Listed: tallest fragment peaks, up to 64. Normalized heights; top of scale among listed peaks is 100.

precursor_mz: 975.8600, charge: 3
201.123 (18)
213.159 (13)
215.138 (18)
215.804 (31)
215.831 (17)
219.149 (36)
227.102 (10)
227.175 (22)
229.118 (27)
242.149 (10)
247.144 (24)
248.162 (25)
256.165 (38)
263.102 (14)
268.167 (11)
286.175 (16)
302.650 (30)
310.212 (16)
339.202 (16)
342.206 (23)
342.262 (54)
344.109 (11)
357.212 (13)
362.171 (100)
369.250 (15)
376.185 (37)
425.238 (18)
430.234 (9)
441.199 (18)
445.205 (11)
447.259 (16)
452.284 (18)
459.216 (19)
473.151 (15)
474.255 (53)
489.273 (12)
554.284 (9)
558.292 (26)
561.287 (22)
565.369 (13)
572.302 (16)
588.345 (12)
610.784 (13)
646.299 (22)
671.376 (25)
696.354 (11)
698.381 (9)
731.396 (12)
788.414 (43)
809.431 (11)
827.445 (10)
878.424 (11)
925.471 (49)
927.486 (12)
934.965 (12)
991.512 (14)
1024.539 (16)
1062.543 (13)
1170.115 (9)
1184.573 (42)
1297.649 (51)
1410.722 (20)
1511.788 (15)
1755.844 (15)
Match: VFDLLTIAALIDETILC[+57.0215]VHGGLSPETK (confident, 99%)
PTMs: carbamidomethylation on C17
Formula: C132H217N31O41S
Mass error: +0.4 ppm
Explained intensity: 63%
Backbone bonds with an ion: 18 of 26
Source protein: Serine/threonine-protein phosphatase (EmuJ_000763800, A0A068YCL9)
Species: Echinococcus multilocularis
Order taken from the database: V1-F2, T6-I7, D12-E13, G21-L22, P24-E25, T26-K27
Ion assignments: [(201.123, "int(LS)"), (215.138, "int(LT)"), (219.149, "a2"), (227.102, "int(PE)"), (227.175, "int(LL)"), (229.118, "y4-NH3²⁺"), (247.144, "b2"), (248.162, "y2"), (256.165, "int(IAA)"), (263.102, "int(FD)"), (268.167, "int(TIA-H2O)"), (286.175, "int(TIA)"), (357.212, "int(TIAA)"), (362.171, "b3"), (369.250, "int(IAAL)"), (376.185, "int(FDL)"), (474.255, "y4"), (489.273, "int(FDLL)"), (561.287, "y5"), (588.345, "b5"), (671.376, "b6-H2O"), (731.396, "y7"), (788.414, "y8"), (878.424, "y16²⁺"), (925.471, "y9"), (934.965, "y17²⁺"), (991.512, "y18²⁺"), (1024.539, "y10"), (1062.543, "y20²⁺"), (1184.573, "y11"), (1297.649, "y12"), (1410.722, "y13"), (1511.788, "y14"), (1755.844, "y16")]

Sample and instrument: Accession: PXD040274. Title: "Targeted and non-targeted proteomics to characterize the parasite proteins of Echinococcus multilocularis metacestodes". The biological source of the sample is Echinococcus multilocularis. The study characterises the proteome of in vitro grown Echinococcus multilocularis metacestodes, comparing vesicle tissue, vesicle fluid and conditioned culture medium, plus vesicle fluid from infected mice, and uses targeted proteomics to follow uptake of HA-tagged antigen B subunits. The sample: material: metacestode vesicle tissue; method: nanoLC C18, Q Exactive, data-dependent label-free. The digest was prepared with trypsin. Fragmentation | HCD.